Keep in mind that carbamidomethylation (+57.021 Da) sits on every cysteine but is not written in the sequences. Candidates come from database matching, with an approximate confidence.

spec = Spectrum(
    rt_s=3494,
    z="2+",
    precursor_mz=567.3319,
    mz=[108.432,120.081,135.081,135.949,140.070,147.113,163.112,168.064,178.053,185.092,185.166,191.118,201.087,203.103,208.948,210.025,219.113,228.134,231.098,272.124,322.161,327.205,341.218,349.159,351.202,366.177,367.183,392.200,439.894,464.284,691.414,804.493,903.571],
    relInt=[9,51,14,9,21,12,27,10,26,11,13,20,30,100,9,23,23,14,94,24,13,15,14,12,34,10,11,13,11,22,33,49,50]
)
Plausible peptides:
1. TEVLNLLGFK: very strong
PTMs: none
Molecular formula: C53H88N12O15
Theoretical neutral mass: 1132.6492 Da
Explained intensity: 59%
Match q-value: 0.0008
Stretches of unproven order: T1-E2, N5-L6, G8-F9
Peaks accounted for: {"y1": 147.113, "y3": 351.202, "y4": 464.284, "y6": 691.414, "y7": 804.493, "y8": 903.571, "b2": 231.098, "a2": 203.103, "internal-LN": 228.134, "internal-VLN": 327.205, "internal-LNL": 341.218, "immonium F": 120.081}

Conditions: The protease here was trypsin. MS2 spectra: HCD, acquired on Q Exactive.